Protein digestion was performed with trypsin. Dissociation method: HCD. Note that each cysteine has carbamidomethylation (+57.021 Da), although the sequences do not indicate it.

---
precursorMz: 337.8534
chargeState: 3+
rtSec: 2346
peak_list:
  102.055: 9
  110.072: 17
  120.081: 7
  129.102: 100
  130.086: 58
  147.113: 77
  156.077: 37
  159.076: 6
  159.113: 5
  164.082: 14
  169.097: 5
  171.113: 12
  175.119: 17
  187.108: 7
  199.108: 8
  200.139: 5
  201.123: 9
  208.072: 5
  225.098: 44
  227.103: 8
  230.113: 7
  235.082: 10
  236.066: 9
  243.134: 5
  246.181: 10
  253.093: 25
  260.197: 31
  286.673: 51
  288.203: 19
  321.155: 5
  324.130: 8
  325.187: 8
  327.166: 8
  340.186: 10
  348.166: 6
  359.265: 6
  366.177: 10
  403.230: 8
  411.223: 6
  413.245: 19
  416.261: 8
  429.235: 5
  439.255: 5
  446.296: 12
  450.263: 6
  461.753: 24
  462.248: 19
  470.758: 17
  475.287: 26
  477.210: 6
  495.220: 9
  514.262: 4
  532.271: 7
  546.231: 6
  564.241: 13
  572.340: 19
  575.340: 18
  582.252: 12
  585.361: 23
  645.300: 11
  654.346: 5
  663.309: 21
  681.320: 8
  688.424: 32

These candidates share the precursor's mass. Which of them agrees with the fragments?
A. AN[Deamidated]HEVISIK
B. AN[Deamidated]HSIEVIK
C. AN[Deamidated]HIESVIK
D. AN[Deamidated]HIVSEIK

C, AN[Deamidated]HIESVIK. Matched b and y ion counts: 6 for A, 7 for B, 9 for C and 7 for D.

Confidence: firm
Marked peaks:
129.102  y1-H2O
147.113  y1
130.086  y1-NH3
688.424  y6
260.197  y2
461.753  y8-H2O++
462.248  y8-NH3++
413.245  y7++
575.340  y5
470.758  y8++
110.072  imm. H
446.296  y4
366.177  internal-N[Deamidated]HI
102.055  imm. E
495.220  internal-N[Deamidated]HIE
324.130  b3
359.265  y3
159.076  a2
429.235  internal-IESV